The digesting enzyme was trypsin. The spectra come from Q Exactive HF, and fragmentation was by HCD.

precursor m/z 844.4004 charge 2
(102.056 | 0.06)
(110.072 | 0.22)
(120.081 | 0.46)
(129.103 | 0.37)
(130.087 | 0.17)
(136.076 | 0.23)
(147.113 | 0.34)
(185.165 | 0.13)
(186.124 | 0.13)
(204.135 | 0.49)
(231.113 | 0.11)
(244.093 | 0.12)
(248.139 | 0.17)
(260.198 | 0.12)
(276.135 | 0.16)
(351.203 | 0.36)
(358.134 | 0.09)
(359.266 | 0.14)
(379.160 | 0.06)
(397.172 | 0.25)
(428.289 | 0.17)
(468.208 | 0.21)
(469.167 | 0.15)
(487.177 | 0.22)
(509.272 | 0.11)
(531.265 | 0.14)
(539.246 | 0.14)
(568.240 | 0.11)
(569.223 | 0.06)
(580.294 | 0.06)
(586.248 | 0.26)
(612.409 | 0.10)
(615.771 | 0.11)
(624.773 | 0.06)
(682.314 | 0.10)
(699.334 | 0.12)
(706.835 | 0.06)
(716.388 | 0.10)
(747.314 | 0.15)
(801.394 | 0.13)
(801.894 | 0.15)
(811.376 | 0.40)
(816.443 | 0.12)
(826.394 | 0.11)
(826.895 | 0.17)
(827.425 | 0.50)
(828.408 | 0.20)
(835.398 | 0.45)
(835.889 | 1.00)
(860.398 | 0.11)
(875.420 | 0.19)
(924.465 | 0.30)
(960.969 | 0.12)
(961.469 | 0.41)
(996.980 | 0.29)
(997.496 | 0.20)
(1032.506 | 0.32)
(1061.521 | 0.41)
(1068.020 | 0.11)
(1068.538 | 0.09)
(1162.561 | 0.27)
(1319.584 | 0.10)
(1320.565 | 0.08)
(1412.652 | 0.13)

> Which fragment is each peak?
mz,ion
835.889,prec-NH3++
204.135,y2
120.081,imm F
835.398,prec-H2O++
1061.521,y11
811.376,y9
129.103,y1-H2O
351.203,y3
147.113,y1
924.465,y10
1162.561,y12
136.076,imm Y
110.072,imm H
130.087,y1-NH3
248.139,a2
276.135,b2
747.314,b6-NH3
531.265,y11++
1412.652,y14
186.124,y2-H2O
860.398,b7-NH3
509.272,y5
1319.584,b13-H2O
1320.565,b13-NH3
624.773,b12-H2O++
706.835,y14++

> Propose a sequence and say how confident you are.
QFSYTHICAGASAFGK
Confidence in the match: 99%
Alternative assignments: none